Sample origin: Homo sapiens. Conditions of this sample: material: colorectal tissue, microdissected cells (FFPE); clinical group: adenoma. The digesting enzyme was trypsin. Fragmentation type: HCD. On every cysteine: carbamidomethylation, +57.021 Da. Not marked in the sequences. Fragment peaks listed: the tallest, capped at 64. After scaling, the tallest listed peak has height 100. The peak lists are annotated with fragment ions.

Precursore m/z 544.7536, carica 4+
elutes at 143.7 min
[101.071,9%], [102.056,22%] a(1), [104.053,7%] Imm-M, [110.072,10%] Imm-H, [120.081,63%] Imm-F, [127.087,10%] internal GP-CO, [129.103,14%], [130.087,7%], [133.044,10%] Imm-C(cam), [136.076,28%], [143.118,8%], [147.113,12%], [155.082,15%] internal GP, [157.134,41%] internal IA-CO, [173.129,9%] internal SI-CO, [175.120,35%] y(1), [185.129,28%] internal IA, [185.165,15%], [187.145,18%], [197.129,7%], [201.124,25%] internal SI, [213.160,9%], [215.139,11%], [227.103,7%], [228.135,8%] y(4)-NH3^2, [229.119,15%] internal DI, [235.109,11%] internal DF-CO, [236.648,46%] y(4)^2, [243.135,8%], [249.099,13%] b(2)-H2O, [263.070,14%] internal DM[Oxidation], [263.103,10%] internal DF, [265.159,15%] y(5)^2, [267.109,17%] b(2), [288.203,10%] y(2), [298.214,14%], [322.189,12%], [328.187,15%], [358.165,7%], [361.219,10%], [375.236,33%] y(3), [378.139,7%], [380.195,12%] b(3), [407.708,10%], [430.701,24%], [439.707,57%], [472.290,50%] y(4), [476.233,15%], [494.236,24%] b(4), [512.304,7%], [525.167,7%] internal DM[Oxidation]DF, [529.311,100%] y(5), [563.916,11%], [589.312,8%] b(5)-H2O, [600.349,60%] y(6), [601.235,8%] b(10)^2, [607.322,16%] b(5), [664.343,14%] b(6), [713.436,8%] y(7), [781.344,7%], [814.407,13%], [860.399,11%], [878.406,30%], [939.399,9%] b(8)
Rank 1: EHINLGCDM[Oxidation]DFDIAGPSIR
Certainty: firm, 99%
Other possibilities: none
Mods: oxidation on M9 | Molecular formula: C91H142N26O32S2 | Calculated mass: 2174.9725 Da | Cleavages seen: 14 of 18 | Organism: Homo sapiens | Precursor neutral mass: 2174.985 Da | Stretches of unproven order: E1-H2, C7-D8, M9-D10, F11-D12